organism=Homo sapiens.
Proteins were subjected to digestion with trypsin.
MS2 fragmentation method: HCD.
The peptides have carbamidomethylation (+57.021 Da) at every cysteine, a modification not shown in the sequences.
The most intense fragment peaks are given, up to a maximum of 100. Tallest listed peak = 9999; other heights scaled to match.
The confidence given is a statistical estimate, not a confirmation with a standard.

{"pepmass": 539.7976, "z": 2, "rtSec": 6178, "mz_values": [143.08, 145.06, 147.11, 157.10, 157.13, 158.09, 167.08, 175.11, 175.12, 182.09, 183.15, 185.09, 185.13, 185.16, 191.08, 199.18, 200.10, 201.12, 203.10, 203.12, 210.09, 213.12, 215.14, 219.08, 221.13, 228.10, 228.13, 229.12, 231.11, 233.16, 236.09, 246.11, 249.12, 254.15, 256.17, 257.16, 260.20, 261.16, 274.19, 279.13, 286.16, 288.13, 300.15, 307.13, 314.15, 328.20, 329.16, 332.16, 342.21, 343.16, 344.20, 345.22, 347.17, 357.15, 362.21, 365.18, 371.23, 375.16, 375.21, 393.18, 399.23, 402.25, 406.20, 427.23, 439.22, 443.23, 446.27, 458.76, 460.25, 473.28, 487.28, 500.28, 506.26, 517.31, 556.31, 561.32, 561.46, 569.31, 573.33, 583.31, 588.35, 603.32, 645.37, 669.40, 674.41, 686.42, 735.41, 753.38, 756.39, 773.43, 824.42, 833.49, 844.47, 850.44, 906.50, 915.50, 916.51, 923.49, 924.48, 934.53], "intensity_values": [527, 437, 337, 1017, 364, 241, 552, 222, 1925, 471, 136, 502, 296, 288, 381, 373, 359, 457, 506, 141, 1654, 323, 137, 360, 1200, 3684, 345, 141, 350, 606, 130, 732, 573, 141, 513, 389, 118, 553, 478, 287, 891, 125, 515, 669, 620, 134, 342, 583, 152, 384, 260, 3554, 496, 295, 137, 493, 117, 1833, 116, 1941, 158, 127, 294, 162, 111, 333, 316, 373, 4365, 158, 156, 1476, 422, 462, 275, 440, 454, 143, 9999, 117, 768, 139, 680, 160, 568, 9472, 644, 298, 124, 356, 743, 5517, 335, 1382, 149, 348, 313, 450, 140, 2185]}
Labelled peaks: y1 +R (175.12), y2 +V (274.19), y3 +A (345.22), y4 +D (460.25), y5 +L (573.33), y6 +L (686.42), y7 +F (833.49), y8 +T (934.53), b1 +(+43.01)-T (145.06), b2 +T (246.11), b3 +F (393.18), b4 +L (506.26), y1-NH3 (158.09), y2-NH3 (257.16), y3-NH3 (328.20), y4-NH3 (443.23), y5-NH3 (556.31), y6-NH3 (669.40), y8-H2O (916.51), y8-H2O^2 (458.76), b2-H2O (228.10), b3-H2O (375.16), a3 (365.18), int LD-CO (201.12), int TF-CO (221.13), int LD (229.12), int TF-H2O (231.11), int FL-CO (233.16), int TF (249.12), int FL (261.16), int TFL-H2O (344.20), int TFL (362.21)
Sequences that fit:
- (+43.01)-TTFLLDAVR | high
Mods: carbamylation on the N-terminus; Theoretical neutral mass: 1077.5819 Da; Error: -1.1 ppm; Source protein: Ran-binding protein 6 (RANBP6, O60518); Location: 50-58; Observed mass: 1077.581 Da